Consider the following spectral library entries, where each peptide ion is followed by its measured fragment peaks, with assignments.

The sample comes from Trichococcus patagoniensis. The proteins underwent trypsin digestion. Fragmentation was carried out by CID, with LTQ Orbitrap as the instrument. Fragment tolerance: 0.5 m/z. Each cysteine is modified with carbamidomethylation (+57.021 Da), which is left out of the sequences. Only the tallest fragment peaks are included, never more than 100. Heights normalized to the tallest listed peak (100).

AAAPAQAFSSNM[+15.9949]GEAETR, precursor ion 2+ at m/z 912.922
    (276.17,2)
    (296.92,2)
    (382.31,1)
    (387.19,1)
    (395.64,1)
    (405.28,1)
    (476.19,6) = y4
    (510.21,4) = b6
    (514.93,1)
    (563.17,1)
    (564.05,2)
    (580.61,1)
    (581.23,7) = b7
    (657.13,2)
    (662.23,6) = y6
    (710.71,3)
    (722.20,1)
    (727.40,2)
    (728.26,12) = b8
    (765.18,1)
    (774.09,1)
    (788.32,3)
    (797.25,10) = b9-18
    (797.97,5)
    (806.27,100) = y15(2+)
    (807.09,5)
    (807.81,2)
    (809.25,4) = y7
    (815.10,6) = b9
    (832.74,4) = y16-18(2+)
    (833.40,3)
    (841.75,30) = y16(2+)
    (848.46,2)
    (872.22,1)
    (877.43,1)
    (880.05,1)
    (880.69,11)
    (882.46,3)
    (884.08,4) = b10-18
    (886.22,2)
    (894.44,4)
    (895.16,5)
    (896.12,3)
    (902.09,1)
    (904.14,3)
    (922.97,10) = y8
    (923.61,4)
    (950.28,1)
    (1010.25,16) = y9
    (1016.24,2) = b11
    (1033.06,2)
    (1061.36,1)
    (1079.25,2) = y10-18
    (1097.34,37) = y10
    (1136.39,1)
    (1145.22,1)
    (1163.34,7) = b12
    (1180.13,2)
    (1220.09,1)
    (1226.69,2)
    (1243.73,2)
    (1244.35,35) = y11
    (1250.88,1)
    (1297.65,2)
    (1315.33,19) = y12
    (1331.28,2) = b14-18
    (1332.27,2) = b14-18+i
    (1336.20,2)
    (1349.20,12) = b14
    (1402.25,1)
    (1419.59,1)
    (1420.34,5) = b15
    (1426.55,1)
    (1443.35,5) = y13
    (1514.28,1)
    (1549.14,10)
    (1611.39,3) = y15
    (1650.22,4)
Estimated confidence: 0.99